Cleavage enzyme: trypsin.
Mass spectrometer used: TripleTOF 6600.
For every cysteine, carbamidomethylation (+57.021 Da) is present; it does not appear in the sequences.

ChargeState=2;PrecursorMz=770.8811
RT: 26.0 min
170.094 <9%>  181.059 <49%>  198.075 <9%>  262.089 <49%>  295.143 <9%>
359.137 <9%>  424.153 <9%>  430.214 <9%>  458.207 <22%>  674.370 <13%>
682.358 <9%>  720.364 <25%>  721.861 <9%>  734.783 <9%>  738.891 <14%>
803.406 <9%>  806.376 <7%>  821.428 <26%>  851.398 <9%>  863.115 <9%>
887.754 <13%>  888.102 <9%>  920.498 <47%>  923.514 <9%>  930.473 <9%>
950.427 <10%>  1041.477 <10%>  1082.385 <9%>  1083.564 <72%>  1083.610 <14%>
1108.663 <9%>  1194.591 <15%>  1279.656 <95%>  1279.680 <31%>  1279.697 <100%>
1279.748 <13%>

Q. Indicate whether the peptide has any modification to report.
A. Yes. The peptide carries the following: oxidation on M2.

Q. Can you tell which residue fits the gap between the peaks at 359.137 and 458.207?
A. A gap of 99.070 fits valine (V), residue mass 99.068.

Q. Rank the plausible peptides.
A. {"NM[+15.9949]PVYVFQNVTGR": "near certain"}

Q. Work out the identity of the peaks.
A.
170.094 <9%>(?)  181.059 <49%>(?)  198.075 <9%>(?)  262.089 <49%>(b(2))  295.143 <9%>(b(3)-CH4SO)
359.137 <9%>(b(3))  424.153 <9%>(?)  430.214 <9%>(a(4))  458.207 <22%>(b(4))  674.370 <13%>(y(6))
682.358 <9%>(?)  720.364 <25%>(?)  721.861 <9%>(?)  734.783 <9%>(?)  738.891 <14%>(p-CH4SO^2)
803.406 <9%>(y(7)-H2O)  806.376 <7%>(?)  821.428 <26%>(y(7))  851.398 <9%>(?)  863.115 <9%>(?)
887.754 <13%>(?)  888.102 <9%>(?)  920.498 <47%>(y(8))  923.514 <9%>(?)  930.473 <9%>(?)
950.427 <10%>(?)  1041.477 <10%>(?)  1082.385 <9%>(?)  1083.564 <72%>(y(9))  1083.610 <14%>(?)
1108.663 <9%>(?)  1194.591 <15%>(?)  1279.656 <95%>(?)  1279.680 <31%>(y(11))  1279.697 <100%>(?)
1279.748 <13%>(?)

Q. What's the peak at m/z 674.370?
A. What appears at m/z 674.370 is y(6), namely the last 6 residues (QNVTGR), charge 1+.